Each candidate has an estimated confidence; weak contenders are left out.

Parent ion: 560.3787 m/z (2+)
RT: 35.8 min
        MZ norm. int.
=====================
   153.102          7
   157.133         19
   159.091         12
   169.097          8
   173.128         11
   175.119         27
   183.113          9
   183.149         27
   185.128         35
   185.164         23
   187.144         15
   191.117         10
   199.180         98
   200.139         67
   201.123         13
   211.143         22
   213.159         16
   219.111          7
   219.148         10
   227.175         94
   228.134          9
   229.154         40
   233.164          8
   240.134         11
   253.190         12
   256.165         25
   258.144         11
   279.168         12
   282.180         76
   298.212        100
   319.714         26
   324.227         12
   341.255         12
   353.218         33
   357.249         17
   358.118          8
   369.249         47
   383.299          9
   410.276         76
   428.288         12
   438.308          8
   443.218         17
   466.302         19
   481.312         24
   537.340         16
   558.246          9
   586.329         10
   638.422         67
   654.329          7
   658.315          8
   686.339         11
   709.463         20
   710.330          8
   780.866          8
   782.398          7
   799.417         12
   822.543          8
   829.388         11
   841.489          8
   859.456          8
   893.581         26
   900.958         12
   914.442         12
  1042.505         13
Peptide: LLALAPIAKPL
Confidence: likely, 65%
Could also be: LLAIAPIAKPL - unlikely, 30%
Measured neutral mass: 1118.743 Da
Fragment matches under the best match:
| m/z | ion |
|---|---|
| 298.21 | b3 |
| 199.18 | a2 |
| 227.18 | b2 |
| 282.18 | internal LAP |
| 410.28 | y4-H2O |
| 638.42 | y6 |
| 369.25 | internal LALA |
| 229.15 | y2 |
| 353.22 | internal ALAP |
| 893.58 | y9 |
| 319.71 | y6 2+ |
| 256.17 | internal ALA |
| 211.14 | y2-H2O |
| 709.46 | y7 |
| 357.25 | y3 |
| 428.29 | y4 |
| 822.54 | y8 |

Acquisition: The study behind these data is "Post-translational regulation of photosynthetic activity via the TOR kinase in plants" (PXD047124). This one is from Nicotiana benthamiana. Sample conditions: material: leaf; treatment: AZD-8055 (TOR inhibitor); dose: 10 µM. Proteins were subjected to digestion with trypsin. The spectra come from Q Exactive, and fragmentation was by HCD.